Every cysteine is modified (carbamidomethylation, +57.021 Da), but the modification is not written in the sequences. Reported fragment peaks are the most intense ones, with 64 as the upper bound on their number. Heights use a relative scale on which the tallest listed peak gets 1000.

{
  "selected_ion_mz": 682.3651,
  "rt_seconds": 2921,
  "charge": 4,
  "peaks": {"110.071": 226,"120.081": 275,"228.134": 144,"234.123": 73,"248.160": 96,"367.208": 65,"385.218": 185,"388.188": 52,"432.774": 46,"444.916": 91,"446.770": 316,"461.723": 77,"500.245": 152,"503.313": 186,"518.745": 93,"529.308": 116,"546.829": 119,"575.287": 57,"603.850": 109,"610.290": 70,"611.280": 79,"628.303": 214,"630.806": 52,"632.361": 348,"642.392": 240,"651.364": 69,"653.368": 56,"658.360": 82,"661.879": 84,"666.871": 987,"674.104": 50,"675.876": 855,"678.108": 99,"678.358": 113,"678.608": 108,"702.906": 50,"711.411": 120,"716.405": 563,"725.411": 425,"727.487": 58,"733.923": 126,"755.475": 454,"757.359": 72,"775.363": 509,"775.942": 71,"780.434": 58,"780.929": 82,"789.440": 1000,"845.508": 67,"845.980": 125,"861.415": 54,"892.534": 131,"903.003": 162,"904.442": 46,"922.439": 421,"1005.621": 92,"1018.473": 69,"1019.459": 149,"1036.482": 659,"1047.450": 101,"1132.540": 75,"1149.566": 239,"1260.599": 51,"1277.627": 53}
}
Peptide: TRSAIILHLSNGSVQINFFQDHTK
Estimated confidence: 99%
Chemical formula: C121H192N36O36 | Monoisotopic mass: 2725.4300 Da | Precursor mass error: +0.5 ppm | Species: Homo sapiens
Labelled peaks: H immonium 110.071; F immonium 120.081; internal-VQ 228.134; y2 248.160; y3-H2O 367.208; y3 385.218; y6 2+ 388.188; b8 2+ 446.770; y7 2+ 461.723; y4 500.245; b9 2+ 503.313; y8 2+ 518.745; b5 529.308; b10 2+ 546.829; y9 2+ 575.287; b11 2+ 603.850; y5-H2O 610.290; y5-NH3 611.280; y5 628.303; y10-NH3 2+ 630.806; b12 2+ 632.361; b6 642.392; b18 3+ 651.364; b13-H2O 2+ 666.871; b13 2+ 675.876; parent-NH3 4+ 678.108; parent-NH3 4+ 13C 678.358; parent-NH3 4+ 13C2 678.608; b14-H2O 2+ 716.405; b14 2+ 725.411; b7 755.475; y6-H2O 757.359; b15-H2O 2+ 780.434; b15-NH3 2+ 780.929; b15 2+ 789.440; b16 2+ 845.980; y15 2+ 861.415; b8 892.534; b17 2+ 903.003; y7 922.439; b9 1005.621; y8-H2O 1018.473; y8-NH3 1019.459; y8 1036.482; y9-NH3 1132.540; y9 1149.566; y10-NH3 1260.599; y10 1277.627

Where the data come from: The sample is from Homo sapiens. Peptides were generated by digestion with trypsin. Spectra were acquired by HCD fragmentation.